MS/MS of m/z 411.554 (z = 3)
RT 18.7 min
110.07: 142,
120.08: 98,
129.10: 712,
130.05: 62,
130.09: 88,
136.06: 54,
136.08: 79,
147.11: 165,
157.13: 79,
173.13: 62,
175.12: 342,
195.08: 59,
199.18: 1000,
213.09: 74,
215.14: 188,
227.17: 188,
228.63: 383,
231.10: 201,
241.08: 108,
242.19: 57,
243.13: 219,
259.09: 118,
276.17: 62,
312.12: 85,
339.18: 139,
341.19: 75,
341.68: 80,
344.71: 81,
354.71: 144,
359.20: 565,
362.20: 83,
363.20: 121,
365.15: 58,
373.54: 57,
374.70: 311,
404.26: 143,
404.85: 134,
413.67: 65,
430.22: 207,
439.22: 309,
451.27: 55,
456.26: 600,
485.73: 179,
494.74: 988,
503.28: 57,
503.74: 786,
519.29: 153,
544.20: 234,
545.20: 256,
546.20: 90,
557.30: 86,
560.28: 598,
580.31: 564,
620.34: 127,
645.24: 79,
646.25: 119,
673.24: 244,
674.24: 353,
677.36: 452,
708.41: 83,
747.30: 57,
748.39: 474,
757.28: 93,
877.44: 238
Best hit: LLEEAGTDKTR (firm)
PTMs: none | Formula: C51H89N15O20 | Monoisotopic mass: 1231.6408 Da | Bond coverage: 10 of 10 | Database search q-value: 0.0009 | Protein: RidA family protein (PA5303, Q9HTQ1) | Observed mass: 1231.640 Da
Marked peaks:
110.07: 142 (unassigned),
120.08: 98 (unassigned),
129.10: 712 (unassigned),
130.05: 62 (unassigned),
130.09: 88 (unassigned),
136.06: 54 (unassigned),
136.08: 79 (unassigned),
147.11: 165 (unassigned),
157.13: 79 (unassigned),
173.13: 62 (unassigned),
175.12: 342 (y1),
195.08: 59 (unassigned),
199.18: 1000 (a2),
213.09: 74 (unassigned),
215.14: 188 (int. LE-CO),
227.17: 188 (b2),
228.63: 383 (unassigned),
231.10: 201 (int. EE-CO),
241.08: 108 (int. EE-H2O),
242.19: 57 (unassigned),
243.13: 219 (int. LE),
259.09: 118 (int. EE),
276.17: 62 (y2),
312.12: 85 (unassigned),
339.18: 139 (y6 2+),
341.19: 75 (unassigned),
341.68: 80 (unassigned),
344.71: 81 (unassigned),
354.71: 144 (unassigned),
359.20: 565 (unassigned),
362.20: 83 (unassigned),
363.20: 121 (unassigned),
365.15: 58 (unassigned),
373.54: 57 (unassigned),
374.70: 311 (y7 2+),
404.26: 143 (y3),
404.85: 134 (unassigned),
413.67: 65 (unassigned),
430.22: 207 (y8-H2O 2+),
439.22: 309 (y8 2+),
451.27: 55 (unassigned),
456.26: 600 (unassigned),
485.73: 179 (unassigned),
494.74: 988 (y9-H2O 2+),
503.28: 57 (unassigned),
503.74: 786 (y9 2+),
519.29: 153 (y4),
544.20: 234 (unassigned),
545.20: 256 (unassigned),
546.20: 90 (unassigned),
557.30: 86 (unassigned),
560.28: 598 (y10 2+),
580.31: 564 (unassigned),
620.34: 127 (y5),
645.24: 79 (unassigned),
646.25: 119 (unassigned),
673.24: 244 (unassigned),
674.24: 353 (unassigned),
677.36: 452 (y6),
708.41: 83 (unassigned),
747.30: 57 (unassigned),
748.39: 474 (y7),
757.28: 93 (unassigned),
877.44: 238 (y8)

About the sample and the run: The sample analysed here came from Pseudomonas aeruginosa PAO1. Recorded for this sample: strain: PAO1; genotype: overexpression of pfkA-pfkB-pfpC (KKP) from pHERD20T; treatment: L-arabinose induction; medium: LB with ampicillin. The protein sample was treated with trypsin for digestion. Fragment spectra were generated by HCD and measured on Q Exactive HF.